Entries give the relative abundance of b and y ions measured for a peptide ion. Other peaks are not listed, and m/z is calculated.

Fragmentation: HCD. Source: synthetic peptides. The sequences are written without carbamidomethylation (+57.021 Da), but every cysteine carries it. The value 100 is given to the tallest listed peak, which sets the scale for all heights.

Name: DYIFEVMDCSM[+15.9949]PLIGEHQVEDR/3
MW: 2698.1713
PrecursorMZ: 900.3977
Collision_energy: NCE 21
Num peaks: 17
279.10 46 b2
392.18 39 b3
485.22 14 y8²⁺
539.25 9 b4
646.83 15 y11²⁺
668.29 16 b5
720.35 8 y12²⁺
763.87 7 y13²⁺
767.36 15 b6
843.88 20 y14²⁺
901.40 57 y15²⁺
966.92 100 y16²⁺
1016.45 57 y17²⁺
1080.97 40 y18²⁺
1154.51 89 y19²⁺
1211.05 6 y20²⁺
1292.66 7 y11

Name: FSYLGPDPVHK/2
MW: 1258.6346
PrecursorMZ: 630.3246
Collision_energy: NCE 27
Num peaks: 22
147.11 7 y1
235.11 10 b2
284.17 10 y2
346.69 1 y6²⁺
375.20 5 y7²⁺
383.24 1 y3
398.17 28 b3
431.74 6 y8²⁺
480.29 28 y4
511.26 6 b4
513.27 19 y9²⁺
556.79 7 y10²⁺
568.28 4 b5
595.32 2 y5
692.37 36 y6
749.39 100 y7
780.36 3 b7
862.48 33 y8
976.48 3 b9
1025.54 12 y9
1112.57 5 y10
1113.54 6 b10

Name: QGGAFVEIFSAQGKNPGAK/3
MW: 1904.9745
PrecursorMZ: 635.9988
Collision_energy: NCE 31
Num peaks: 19
147.11 86 y1
186.09 18 b2
372.22 42 y4
435.74 18 y9²⁺
479.26 28 y10²⁺
486.27 24 y5
552.79 63 y11²⁺
560.28 11 b6
609.34 50 y12²⁺
671.38 34 y7
673.86 93 y13²⁺
723.39 100 y14²⁺
796.93 31 y15²⁺
799.44 32 y8
860.95 24 y17²⁺
889.47 20 y18²⁺
957.51 42 y10
1104.58 28 y11
1720.90 11 y17

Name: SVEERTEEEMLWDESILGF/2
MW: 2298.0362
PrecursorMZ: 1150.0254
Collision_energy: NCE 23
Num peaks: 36
166.09 10 y1
187.11 3 b2
223.11 9 y2
316.15 2 b3
336.19 37 y3
445.19 11 b4
449.28 8 y4
536.31 9 y5
545.24 3 b9²⁺
601.29 5 b5
610.76 8 b10²⁺
665.35 4 y6
667.30 19 b11²⁺
702.34 4 b6
760.34 33 b12²⁺
780.38 8 y7
817.85 21 b13²⁺
831.38 10 b7
882.38 35 b14²⁺
925.89 37 b15²⁺
960.43 19 b8
966.46 22 y8
982.43 10 b16²⁺
992.45 3 y16²⁺
1038.98 11 b17²⁺
1067.49 8 b18²⁺
1079.54 6 y9
1089.47 27 b9
1210.58 2 y10
1220.51 40 b10
1333.59 100 b11
1519.67 49 b12
1634.70 10 b13
1763.74 13 b14
1850.77 10 b15
1963.86 15 b16

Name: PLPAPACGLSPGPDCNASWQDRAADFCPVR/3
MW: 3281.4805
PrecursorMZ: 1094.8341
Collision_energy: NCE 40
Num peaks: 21
175.12 39 y1
186.12 6 y3²⁺
211.14 49 b2
308.20 11 b3
371.24 9 y3
379.23 6 b4
531.27 6 y4
546.27 13 y9²⁺
678.34 100 y5
793.37 9 y6
804.37 6 y13²⁺
839.89 8 y14²⁺
935.44 11 y8
976.93 36 y16²⁺
1082.97 6 y18²⁺
1091.54 7 y9
1111.48 10 y19²⁺
1160.01 33 y20²⁺
1203.52 13 y21²⁺
1288.57 10 y23²⁺
1368.59 8 y24²⁺

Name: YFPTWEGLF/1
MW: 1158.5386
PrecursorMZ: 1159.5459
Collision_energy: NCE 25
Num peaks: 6
651.31 15 y5
695.32 11 b5
824.36 26 b6
849.41 100 y7
994.47 95 b8
996.48 9 y8

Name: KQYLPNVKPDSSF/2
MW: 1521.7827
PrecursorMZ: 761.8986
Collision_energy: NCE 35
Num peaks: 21
166.09 22 y1
253.12 17 y2
257.16 34 b2
340.15 11 y3
420.22 33 b3
422.24 19 b7²⁺
455.18 3 y4
495.75 5 y9²⁺
533.31 54 b4
534.81 1 b9²⁺
552.23 100 y5
592.33 4 b10²⁺
680.33 59 y6
744.40 8 b6
779.39 11 y7
843.47 18 b7
893.44 6 y8
971.57 11 b8
990.49 80 y9
1103.57 10 y10
1266.64 10 y11

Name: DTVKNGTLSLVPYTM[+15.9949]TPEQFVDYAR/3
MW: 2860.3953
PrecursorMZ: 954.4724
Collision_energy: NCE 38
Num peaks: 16
175.12 47 y1
217.08 18 b2
246.16 13 y2
409.22 91 y3
524.25 20 y4
623.31 14 y5
716.36 14 b7
770.38 34 y6
829.44 9 b8
898.44 43 y7
916.47 9 b9
1027.48 19 y8
1124.54 100 y9
1128.63 7 b11
1225.58 24 y10
1308.63 14 b23²⁺

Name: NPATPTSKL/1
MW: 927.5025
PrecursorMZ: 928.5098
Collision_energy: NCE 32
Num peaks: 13
212.10 26 b2
260.20 5 y2
283.14 15 b3
347.23 10 y3
384.19 28 b4
448.28 5 y4
545.33 100 y5
582.29 2 b6
646.38 21 y6
669.32 3 b7
717.41 6 y7
797.42 4 b8
814.47 20 y8

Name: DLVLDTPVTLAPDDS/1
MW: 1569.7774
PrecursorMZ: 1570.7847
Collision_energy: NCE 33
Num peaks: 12
229.12 61 b2
328.19 100 b3
433.16 67 y4
441.27 25 b4
504.19 25 y5
556.30 13 b5
657.35 51 b6
754.40 5 b7
853.47 9 b8
914.45 5 y9
954.51 7 b9
1067.60 4 b10